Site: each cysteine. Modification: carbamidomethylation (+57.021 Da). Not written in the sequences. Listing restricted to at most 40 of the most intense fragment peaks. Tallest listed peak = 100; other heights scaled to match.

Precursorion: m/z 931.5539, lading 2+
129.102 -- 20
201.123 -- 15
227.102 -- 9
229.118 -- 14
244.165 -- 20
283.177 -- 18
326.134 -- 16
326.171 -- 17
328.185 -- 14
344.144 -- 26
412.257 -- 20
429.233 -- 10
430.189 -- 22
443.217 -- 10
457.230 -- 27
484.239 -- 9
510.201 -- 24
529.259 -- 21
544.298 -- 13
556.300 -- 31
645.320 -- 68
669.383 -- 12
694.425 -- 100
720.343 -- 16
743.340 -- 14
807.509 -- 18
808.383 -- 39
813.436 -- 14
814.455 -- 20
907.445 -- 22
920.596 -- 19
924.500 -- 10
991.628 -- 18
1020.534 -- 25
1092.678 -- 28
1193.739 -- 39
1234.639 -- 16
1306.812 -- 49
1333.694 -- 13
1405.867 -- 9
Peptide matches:
- EVDIVITTALIPGKPAPK, 99%
Mods: none | Elemental formula: C86H148N20O25 | Theoretical neutral mass: 1861.0925 Da | Error: +0.4 ppm | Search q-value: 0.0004 | Precursor neutral mass: 1861.093 Da
Fragment assignments: 244.165 y2; 412.257 y4; 694.425 y7; 807.509 y8; 920.596 y9; 991.628 y10; 1092.678 y11; 1193.739 y12; 1306.812 y13; 1405.867 y14; 229.118 b2; 344.144 b3; 457.230 b4; 556.300 b5; 669.383 b6; 129.102 y1-H2O; 326.134 b3-H2O; 924.500 b9-H2O; 201.123 a2; 429.233 a4; 283.177 int(PGK); 328.185 int(VDI)

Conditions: The biological material was derived from Nematostella vectensis. The peptides result from digestion with trypsin. The instrument used was Q Exactive. Multiply charged fragments may be listed at their singly charged m/z, since the data were charge-deconvoluted.